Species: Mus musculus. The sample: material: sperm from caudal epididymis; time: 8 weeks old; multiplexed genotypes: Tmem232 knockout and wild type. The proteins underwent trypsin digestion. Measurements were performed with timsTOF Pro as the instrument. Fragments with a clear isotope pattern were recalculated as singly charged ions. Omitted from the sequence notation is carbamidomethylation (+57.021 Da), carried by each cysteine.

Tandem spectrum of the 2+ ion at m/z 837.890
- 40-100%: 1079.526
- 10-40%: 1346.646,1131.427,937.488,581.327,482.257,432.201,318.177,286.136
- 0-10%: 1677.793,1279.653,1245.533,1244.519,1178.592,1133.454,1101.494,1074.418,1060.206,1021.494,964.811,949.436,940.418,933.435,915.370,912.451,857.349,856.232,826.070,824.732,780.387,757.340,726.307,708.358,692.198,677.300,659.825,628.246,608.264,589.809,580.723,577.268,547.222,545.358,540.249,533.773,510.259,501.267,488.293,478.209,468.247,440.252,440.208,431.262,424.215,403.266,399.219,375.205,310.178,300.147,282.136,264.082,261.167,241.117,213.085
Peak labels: 432.201: y3 +PCR, 547.222: y4 +D, 857.349: y6 +YF, 1074.418: y8 +CG, 1131.427: y9 +G, 1244.519: y10 +I, 318.177: b3 +IFG, 431.262: b4 +I, 403.266: a4, 1245.533: y10 iso1
Proposed peptide: IFGIIGCGYFDPCR
Match confidence: 99%
Mods: only the fixed ones; Elemental formula: C76H111N19O20S2; Share of listed intensity explained: 22%; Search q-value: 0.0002; From protein: Dynein axonemal heavy chain 8 (Dnah8, Q91XQ0); Position in protein: 2847-2860; Taxon: Mus musculus; Neutral mass: 1673.765 Da